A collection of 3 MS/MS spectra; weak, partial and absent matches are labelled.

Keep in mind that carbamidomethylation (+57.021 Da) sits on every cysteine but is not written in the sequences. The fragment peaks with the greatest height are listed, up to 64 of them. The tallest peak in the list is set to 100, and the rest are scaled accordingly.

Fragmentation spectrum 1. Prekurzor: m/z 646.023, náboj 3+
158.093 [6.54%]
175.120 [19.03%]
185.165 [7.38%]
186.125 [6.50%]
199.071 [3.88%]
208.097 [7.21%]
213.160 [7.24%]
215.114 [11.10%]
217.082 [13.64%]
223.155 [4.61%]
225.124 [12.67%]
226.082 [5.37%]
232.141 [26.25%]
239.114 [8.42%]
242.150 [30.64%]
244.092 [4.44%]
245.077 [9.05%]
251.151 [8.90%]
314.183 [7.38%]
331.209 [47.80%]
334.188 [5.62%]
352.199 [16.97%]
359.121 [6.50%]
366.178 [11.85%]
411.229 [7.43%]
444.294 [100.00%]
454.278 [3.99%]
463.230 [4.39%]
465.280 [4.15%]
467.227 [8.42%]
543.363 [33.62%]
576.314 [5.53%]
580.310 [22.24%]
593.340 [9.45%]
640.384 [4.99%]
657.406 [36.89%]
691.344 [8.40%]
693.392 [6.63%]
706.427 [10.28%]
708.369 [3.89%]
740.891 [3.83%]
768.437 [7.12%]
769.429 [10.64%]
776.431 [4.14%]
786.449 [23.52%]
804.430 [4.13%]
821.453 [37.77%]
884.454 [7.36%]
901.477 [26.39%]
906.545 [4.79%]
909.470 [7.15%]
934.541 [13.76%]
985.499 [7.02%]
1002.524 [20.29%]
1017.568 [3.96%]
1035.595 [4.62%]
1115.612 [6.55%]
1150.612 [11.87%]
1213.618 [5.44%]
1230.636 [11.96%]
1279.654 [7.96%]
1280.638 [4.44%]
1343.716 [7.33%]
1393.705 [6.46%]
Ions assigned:
158.093	y(1)-NH3+
175.120	y(1)+
185.165	int VL-CO
199.071	int TD-H2O
213.160	int VL
215.114	y(2)-NH3+
217.082	int TD
223.155	int HL-CO
225.124	b(2)-NH3+
226.082	int EN-H2O
232.141	y(2)+
239.114	int TH
242.150	b(2)+
244.092	int EN
245.077	int DE
251.151	int HL
314.183	y(3)-NH3+
331.209	y(3)+
334.188	int LTH-H2O
352.199	int LTH
359.121	int DEN
366.178	int HLD
411.229	b(7)++
444.294	y(4)+
465.280	int LTHL
467.227	int THLD
543.363	y(5)+
576.314	b(5)-NH3+
593.340	b(5)+
640.384	y(6)-NH3+
657.406	y(6)+
706.427	b(6)+
740.891	y(13)++
768.437	y(7)-H2O+
769.429	y(7)-NH3+
786.449	y(7)+
804.430	b(7)-NH3+
821.453	b(7)+
884.454	y(8)-NH3+
901.477	y(8)+
906.545	a(8)+
934.541	b(8)+
985.499	y(9)-NH3+
1002.524	y(9)+
1017.568	b(9)-H2O+
1035.595	b(9)+
1115.612	y(10)+
1150.612	b(10)+
1213.618	y(11)-NH3+
1230.636	y(11)+
1279.654	b(11)+
1343.716	y(12)+
1393.705	b(12)+
Shortlist:
- LQLTHLDITDENVLVGR (prob. 0.99)
PTMs: none; Molecular formula: C84H142N24O28; Protein's organism: Toxoplasma gondii

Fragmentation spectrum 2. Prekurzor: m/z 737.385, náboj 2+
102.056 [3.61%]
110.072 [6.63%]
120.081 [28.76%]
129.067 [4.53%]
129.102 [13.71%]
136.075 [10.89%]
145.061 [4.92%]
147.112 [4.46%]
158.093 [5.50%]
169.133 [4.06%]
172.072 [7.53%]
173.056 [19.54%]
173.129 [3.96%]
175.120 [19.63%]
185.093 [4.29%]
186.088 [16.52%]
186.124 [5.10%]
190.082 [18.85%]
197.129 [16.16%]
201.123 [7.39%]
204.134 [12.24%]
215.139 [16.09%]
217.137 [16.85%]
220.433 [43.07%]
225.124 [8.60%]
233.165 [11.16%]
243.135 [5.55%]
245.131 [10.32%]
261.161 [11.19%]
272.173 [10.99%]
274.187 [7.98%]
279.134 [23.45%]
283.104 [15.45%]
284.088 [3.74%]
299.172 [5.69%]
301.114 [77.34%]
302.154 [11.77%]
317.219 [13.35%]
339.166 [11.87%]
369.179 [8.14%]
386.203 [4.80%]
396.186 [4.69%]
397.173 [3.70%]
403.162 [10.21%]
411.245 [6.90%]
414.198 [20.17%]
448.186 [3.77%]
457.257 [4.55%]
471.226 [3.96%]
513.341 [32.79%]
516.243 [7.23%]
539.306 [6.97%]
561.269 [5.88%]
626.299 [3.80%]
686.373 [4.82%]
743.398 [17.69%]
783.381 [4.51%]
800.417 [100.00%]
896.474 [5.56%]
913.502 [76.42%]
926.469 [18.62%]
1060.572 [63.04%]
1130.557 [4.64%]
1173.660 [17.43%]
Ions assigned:
110.072	H immonium
120.081	F immonium
145.061	a(2)+
158.093	y(1)-NH3+
173.056	b(2)+
175.120	y(1)+
186.088	int GQ
233.165	int LF-CO
261.161	int LF
274.187	y(2)+
283.104	b(3)-H2O+
284.088	b(3)-NH3+
299.172	int GQL
301.114	b(3)+
386.203	a(4)+
396.186	b(4)-H2O+
397.173	b(4)-NH3+
411.245	y(3)+
414.198	b(4)+
457.257	y(8)++
539.306	y(4)+
561.269	b(5)+
686.373	y(5)+
743.398	y(6)+
783.381	y(7)-NH3+
800.417	y(7)+
896.474	y(8)-NH3+
913.502	y(8)+
1060.572	y(9)+
1173.660	y(10)+
Shortlist:
- DGQLFLGGFQHVR (prob. 0.99)
PTMs: none; Molecular formula: C67H100N20O18; Protein's organism: Toxoplasma gondii

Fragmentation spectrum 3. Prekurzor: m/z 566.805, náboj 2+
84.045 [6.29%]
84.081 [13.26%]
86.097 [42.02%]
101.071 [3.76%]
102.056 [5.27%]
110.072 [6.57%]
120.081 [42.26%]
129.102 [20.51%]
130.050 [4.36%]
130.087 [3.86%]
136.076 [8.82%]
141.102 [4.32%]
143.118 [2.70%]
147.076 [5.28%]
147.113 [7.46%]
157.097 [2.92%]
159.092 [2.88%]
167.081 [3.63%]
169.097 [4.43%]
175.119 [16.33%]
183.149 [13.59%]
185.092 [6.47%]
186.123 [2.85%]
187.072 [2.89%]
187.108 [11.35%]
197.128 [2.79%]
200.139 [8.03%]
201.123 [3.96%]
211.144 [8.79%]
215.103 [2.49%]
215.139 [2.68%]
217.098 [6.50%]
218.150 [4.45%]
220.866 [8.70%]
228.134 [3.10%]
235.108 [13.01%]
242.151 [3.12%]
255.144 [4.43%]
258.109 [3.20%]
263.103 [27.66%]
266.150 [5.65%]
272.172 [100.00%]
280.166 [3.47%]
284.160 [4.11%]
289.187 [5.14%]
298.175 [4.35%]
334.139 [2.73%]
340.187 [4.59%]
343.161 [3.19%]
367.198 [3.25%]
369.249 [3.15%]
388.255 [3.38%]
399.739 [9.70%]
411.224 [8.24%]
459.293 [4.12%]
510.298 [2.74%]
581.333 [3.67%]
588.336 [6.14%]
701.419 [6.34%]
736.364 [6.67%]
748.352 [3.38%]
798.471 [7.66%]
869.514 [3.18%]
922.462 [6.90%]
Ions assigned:
86.097	L/I immonium
120.081	F immonium
157.097	int PS-CO
167.081	int PS-H2O
169.097	int SV-H2O
175.119	y(1)+
183.149	a(2)+
185.092	int PS
187.108	int SV
201.123	int VT
211.144	b(2)+
255.144	y(2)-NH3+
266.150	int PSV-H2O
272.172	y(2)+
280.166	b(3)-H2O+
284.160	int PSV
298.175	b(3)+
736.364	y(6)+
922.462	y(8)+
Shortlist:
- IPSVTFTDPR (prob. 0.50)
- LPSVTFTDPR (prob. 0.50)
Mass alone cannot separate the I and L versions.

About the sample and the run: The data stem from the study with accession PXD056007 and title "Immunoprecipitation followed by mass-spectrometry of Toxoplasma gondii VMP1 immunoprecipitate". Species of origin: Toxoplasma gondii RH. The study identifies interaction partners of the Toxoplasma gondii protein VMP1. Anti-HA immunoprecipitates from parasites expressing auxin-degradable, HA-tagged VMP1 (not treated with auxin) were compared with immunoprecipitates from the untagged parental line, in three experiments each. The protease used was trypsin. MS/MS on Q Exactive HF, fragmentation by HCD.